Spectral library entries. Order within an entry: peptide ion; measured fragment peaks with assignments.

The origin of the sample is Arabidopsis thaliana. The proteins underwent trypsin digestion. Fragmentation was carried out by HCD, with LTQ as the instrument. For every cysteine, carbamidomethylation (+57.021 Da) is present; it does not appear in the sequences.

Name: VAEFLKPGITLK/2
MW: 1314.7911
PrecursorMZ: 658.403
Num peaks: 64
120.081 64 immonium F
128.106 9
129.066 9
129.102 100 y1-H2O
130.065 14
130.086 30 y1-NH3
136.075 39
141.102 10
143.118 48 a2
147.113 45 y1
159.076 12
159.091 27
159.112 15
167.093 13
169.097 13
169.133 18
171.112 39 b2
173.128 24
175.119 35
183.113 8
183.149 8
187.107 9
197.128 13 int. IT-H2O
200.139 9
201.087 11 int. AE
201.123 23
204.134 11
214.154 13
215.137 9 int. IT
216.134 12
226.118 10
230.112 10
230.150 14
242.185 15 y2-H2O
252.133 18
258.144 13
260.196 27 y2
262.115 8
268.164 15 int. PGI
270.144 14
272.162 9 a3
277.118 8 int. EF
300.154 32 b3
328.149 17
348.157 11 int. AEF
361.245 11 y3
369.214 12 int. PGIT
399.185 18
400.171 12
447.223 10 b4
508.823 10 y9++
521.217 10
573.355 12 y10++
608.868 22 y11++
610.395 10 y6-H2O
628.402 70 y6
640.335 14
756.497 32 y7
786.481 9
869.584 16 y8
899.530 9
947.468 8
1016.652 16 y9
1145.699 8 y10
Estimated confidence: firm

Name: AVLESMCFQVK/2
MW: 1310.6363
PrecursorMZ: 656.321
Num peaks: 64
120.080 81 immonium F
129.102 59 y1-H2O
130.064 15
130.086 23 y1-NH3
131.081 10
136.075 61
143.117 96 a2
147.112 37 y1
159.075 18
159.091 39
159.112 10
167.092 12
169.096 13
171.112 100 b2
175.118 34
181.096 11
183.148 15
185.164 13
197.127 14
198.123 11
199.179 14
201.122 24
204.133 13
211.143 15
215.138 32
216.133 32
217.079 15
225.416 10
226.117 24
229.117 16
242.148 13
243.131 26
246.180 14 y2
249.158 36
260.196 11
272.170 26
277.153 16
278.148 22
284.193 16 b3
303.201 11
306.143 12
330.166 12 int. LES
374.237 10 y3
414.231 12
436.166 12
470.330 14
485.309 17
486.310 35
577.306 14
608.342 14
634.338 17
665.827 11
668.354 10
681.333 21 y5
737.374 11
812.374 12 y6
899.408 59 y7
905.465 37
935.450 11
1006.494 27
1010.438 13 y8-H2O
1028.451 32 y8
1034.495 13
1141.525 23 y9
Estimated confidence: good